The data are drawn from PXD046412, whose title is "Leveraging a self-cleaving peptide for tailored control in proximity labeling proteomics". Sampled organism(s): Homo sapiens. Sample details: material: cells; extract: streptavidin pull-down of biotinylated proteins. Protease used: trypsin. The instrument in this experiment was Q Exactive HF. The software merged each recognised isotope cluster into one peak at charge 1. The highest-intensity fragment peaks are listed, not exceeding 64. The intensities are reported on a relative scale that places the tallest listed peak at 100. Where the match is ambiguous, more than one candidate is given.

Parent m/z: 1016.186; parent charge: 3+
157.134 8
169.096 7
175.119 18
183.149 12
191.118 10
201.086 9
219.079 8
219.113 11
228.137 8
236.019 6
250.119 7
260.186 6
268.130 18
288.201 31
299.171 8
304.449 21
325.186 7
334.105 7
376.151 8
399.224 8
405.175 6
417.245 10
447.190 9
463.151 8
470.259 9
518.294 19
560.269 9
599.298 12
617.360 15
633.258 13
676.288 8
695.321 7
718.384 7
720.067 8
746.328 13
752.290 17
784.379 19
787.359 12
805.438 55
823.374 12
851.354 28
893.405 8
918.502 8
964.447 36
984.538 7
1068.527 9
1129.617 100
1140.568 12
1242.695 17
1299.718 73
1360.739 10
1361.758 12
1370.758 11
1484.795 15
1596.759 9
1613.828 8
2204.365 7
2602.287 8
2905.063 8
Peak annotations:
| m/z | ion |
|---|---|
| 175.12 | y1 +R |
| 288.20 | y2 +L |
| 417.25 | y3 +E |
| 518.29 | y4 +T |
| 617.36 | y5 +V |
| 805.44 | y7 +ST |
| 1129.62 | y10 +NPI |
| 1242.70 | y11 +L |
| 1299.72 | y12 +G |
| 1370.76 | y13 +A |
| 1484.80 | y14 +N |
| 1613.83 | y15 +E |
| 219.11 | b2 +AF |
| 405.18 | b4 +AD |
| 752.29 | b7 +AM(+15.99)E |
| 851.35 | b8 +V |
| 964.45 | b9 +I |
| 787.36 | b8-CH4SO |
| 191.12 | a2 |
| 201.09 | internal AE |
| 219.08 | internal AM(+15.99) |
| 325.19 | internal LNP |
| 334.11 | internal DAM(+15.99) |
| 376.15 | internal M(+15.99)EV |
| 399.22 | internal IPST |
| 447.19 | internal AM(+15.99)EV |
| 463.15 | internal DAM(+15.99)E |
| 470.26 | internal PSTLA |
| 599.30 | internal PSTLAE |
Candidate: AFADAM(+15.99)EVIPSTLAENAGLNPISTVTELR 0.99
PTMs: oxidation on M6 | Elemental formula: C132H216N34O46S | Matched intensity: 66% | Bonds covered: 17 of 28 | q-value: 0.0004 | Source protein: T-complex protein 1 subunit delta (CCT4, P50991) | Protein positions: 453-481 | Taxon: Homo sapiens